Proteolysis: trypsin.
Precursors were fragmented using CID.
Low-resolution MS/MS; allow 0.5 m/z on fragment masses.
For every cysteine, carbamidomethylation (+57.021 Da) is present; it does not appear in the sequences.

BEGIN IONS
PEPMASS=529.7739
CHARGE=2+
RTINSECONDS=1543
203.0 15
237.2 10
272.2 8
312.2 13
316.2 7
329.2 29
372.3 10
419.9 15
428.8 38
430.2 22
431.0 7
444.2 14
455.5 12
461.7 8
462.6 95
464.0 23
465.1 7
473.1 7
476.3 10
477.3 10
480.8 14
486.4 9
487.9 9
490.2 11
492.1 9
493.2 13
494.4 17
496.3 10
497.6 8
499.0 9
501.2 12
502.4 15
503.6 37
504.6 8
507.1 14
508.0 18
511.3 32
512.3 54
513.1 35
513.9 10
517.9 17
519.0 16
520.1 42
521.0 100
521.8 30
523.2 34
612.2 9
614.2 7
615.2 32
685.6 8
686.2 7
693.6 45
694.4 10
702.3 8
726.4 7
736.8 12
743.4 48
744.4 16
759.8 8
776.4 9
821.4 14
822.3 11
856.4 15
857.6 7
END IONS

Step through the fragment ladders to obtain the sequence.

At charge 2+, a precursor m/z of 529.7739 gives a neutral mass of 1057.533 Da.

We read the y series from the C-terminus, starting from water plus a proton (19.018):
y2 272.2: +253.2 = maybe P + R; order not shown
y3 329.2: +57.0 = G
y4 430.2: +101.0 = T
y5 501.2: +71.0 = A
y6 615.2: +114.0 = N
y7 743.4: +128.2 = K/Q
y8 856.4: +113.0 = L/I
Step from the final y ion to the whole peptide (MH+): 202.1 = maybe A + M, or D + S, or T + T; order not shown

b series from the N-terminal end, starting value H+ (1.007):
b2 203.0: +202.0 = maybe A + M, or D + S, or T + T; order not shown
b3 316.2: +113.2 = L/I
b4 444.2: +128.0 = K/Q

Sequence with mass gaps: [202.0]L(K/Q)NATG[253.2]. Leu and Ile weigh the same, so both are written L.

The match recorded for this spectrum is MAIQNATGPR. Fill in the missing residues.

202.0 = MA (calculated 202.078)
253.2 = PR (calculated 253.154)
Calculated mass 1057.534 Da; observed 1057.533 Da.

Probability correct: 99%
Peak annotations: 203.0 = b2, 272.2 = y2, 316.2 = b3, 329.2 = y3, 372.3 = y7(2+), 428.8 = y8(2+), 430.2 = y4, 431.0 = y4 13C, 444.2 = b4, 501.2 = y5, 521.0 = prec-18(2+), 612.2 = b6-17, 615.2 = y6, 702.3 = a7, 726.4 = y7-17, 743.4 = y7, 744.4 = y7 13C, 856.4 = y8